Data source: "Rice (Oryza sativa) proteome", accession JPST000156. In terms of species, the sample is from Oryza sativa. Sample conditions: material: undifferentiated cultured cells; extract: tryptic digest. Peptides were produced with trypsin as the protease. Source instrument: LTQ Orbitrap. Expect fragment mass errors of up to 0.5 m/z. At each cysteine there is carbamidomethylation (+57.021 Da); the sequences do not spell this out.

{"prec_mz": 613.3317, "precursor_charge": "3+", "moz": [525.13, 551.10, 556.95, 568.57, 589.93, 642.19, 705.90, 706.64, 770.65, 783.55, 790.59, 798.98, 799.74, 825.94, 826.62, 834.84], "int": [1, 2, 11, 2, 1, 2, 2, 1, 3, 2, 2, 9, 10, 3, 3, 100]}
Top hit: AVAGEQFSHQPAIELIK (0.99)
Formula: C83H132N22O25
Monoisotopic mass: 1836.9734 Da
Matched intensity: 82%
Order not shown by the fragments: A1-V2, Q6-K17
Fragment matches: y15++ (834.84), y15+++ (556.95), y14++ (798.98), y13++ (770.65), y12++ (705.90)